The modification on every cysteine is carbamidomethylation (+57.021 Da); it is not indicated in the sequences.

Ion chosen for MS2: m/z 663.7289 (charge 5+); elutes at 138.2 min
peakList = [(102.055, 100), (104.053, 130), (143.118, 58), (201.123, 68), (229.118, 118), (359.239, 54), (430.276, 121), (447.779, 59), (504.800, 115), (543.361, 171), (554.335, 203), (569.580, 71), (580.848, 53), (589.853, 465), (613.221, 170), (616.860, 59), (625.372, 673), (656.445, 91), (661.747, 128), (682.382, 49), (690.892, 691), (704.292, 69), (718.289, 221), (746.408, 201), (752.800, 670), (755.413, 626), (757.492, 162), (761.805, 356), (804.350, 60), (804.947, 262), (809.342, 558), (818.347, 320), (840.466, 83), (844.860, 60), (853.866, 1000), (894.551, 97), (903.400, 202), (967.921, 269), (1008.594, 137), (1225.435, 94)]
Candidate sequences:
* DDSTSHSDHQDPISLAVEMAAVNHTILALAR [high, 99%]
Chemical formula: C139H224N42O50S
Calculated monoisotopic mass: 3313.5997 Da
Precursor error: +2.5 ppm
Backbone bonds with an ion: 18 of 30
Protein: Homeobox-containing protein 1 (HMBOX1, Q6NT76)
Stretches of unproven order: D1-D11, L29-R31
Explained peaks: Imm-E (102.055), Imm-M (104.053), int(IS) (201.123), int(VE) (229.118), y3 (359.239), y4 (430.276), y8^2 (447.779), y9^2 (504.800), y5 (543.361), y10^2 (554.335), b16^3 (569.580), y11-H2O^2 (580.848), y11^2 (589.853), b11^2 (613.221), y12-NH3^2 (616.860), y12^2 (625.372), y6 (656.445), b12^2 (661.747), y13-NH3^2 (682.382), y13^2 (690.892), b13^2 (718.289), y14-H2O^2 (746.408), b14-H2O^2 (752.800), y14^2 (755.413), y7 (757.492), b14^2 (761.805), y15^2 (804.947), b15-H2O^2 (809.342), b15^2 (818.347), y16^2 (840.466), b16-H2O^2 (844.860), b16^2 (853.866), y8 (894.551), b17^2 (903.400), b18^2 (967.921), y9 (1008.594), b11 (1225.435)

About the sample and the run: The sample under study is from Homo sapiens. Recorded for this sample: strain: U2OS; material: cells; extract: SUMO-modified peptides enriched; method: Q Exactive HF, unfractionated; fraction: unfractionated. For these spectra the fragmentation method was HCD.